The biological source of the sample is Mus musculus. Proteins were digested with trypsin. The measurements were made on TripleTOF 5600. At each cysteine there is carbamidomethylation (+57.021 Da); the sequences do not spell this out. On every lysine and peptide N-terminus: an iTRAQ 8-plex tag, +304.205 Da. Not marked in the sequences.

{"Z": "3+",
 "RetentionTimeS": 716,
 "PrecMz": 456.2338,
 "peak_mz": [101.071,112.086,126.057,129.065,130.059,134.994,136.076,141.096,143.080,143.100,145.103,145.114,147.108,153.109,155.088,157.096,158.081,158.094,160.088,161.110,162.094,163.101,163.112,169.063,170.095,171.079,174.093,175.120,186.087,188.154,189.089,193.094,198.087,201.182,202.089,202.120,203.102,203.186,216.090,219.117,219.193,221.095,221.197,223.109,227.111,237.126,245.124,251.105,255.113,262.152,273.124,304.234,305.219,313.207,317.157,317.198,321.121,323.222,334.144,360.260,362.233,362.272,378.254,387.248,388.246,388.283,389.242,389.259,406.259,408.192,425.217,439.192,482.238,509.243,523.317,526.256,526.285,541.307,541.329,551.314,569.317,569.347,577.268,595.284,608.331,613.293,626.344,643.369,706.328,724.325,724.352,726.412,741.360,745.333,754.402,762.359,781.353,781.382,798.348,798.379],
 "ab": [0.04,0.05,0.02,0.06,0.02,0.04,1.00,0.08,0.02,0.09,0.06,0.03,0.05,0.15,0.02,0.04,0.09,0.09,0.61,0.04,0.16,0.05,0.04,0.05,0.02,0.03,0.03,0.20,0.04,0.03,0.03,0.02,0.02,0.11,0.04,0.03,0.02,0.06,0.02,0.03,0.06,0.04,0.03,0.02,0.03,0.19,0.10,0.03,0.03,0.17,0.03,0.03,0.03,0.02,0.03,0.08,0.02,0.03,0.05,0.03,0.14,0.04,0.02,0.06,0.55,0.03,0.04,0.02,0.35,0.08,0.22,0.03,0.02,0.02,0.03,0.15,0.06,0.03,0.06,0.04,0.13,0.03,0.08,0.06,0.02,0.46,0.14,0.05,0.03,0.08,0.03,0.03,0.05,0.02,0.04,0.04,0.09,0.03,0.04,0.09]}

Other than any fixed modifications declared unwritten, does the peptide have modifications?
No, there is none to report.

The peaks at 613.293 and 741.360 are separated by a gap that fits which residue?
The difference is 128.067, which corresponds to glutamine (Q), residue mass 128.059.

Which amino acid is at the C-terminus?
Arginine, i.e. R.

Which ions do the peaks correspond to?
175.120 -> y1 +R, 262.152 -> y2 +S, 425.217 -> y3 +Y, 526.256 -> y4 +T, 613.293 -> y5 +S, 741.360 -> y6 +Q, 798.379 -> y7 +G, 406.259 -> b1 +T, 569.317 -> b2 +Y, 626.344 -> b3 +G, 754.402 -> b4 +Q, 158.094 -> y1-NH3, 245.124 -> y2-NH3, 408.192 -> y3-NH3, 509.243 -> y4-NH3, 595.284 -> y5-H2O, 724.325 -> y6-NH3, 781.353 -> y7-NH3, 551.314 -> b2-H2O, 608.331 -> b3-H2O, 541.329 -> a2, 726.412 -> a4, 186.087 -> int GQ, 189.089 -> int ST, 101.071 -> Q immonium, 112.086 -> R-NH3 immonium, 136.076 -> Y immonium

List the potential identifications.
- TYGQSTYSR (confident, 99%)

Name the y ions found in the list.
y1, y2, y3, y4, y5, y6 and y7.

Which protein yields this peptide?
26S proteasome regulatory subunit 7 (Psmc2, P46471), residues 35 to 43.

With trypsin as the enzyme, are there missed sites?
Count: 0.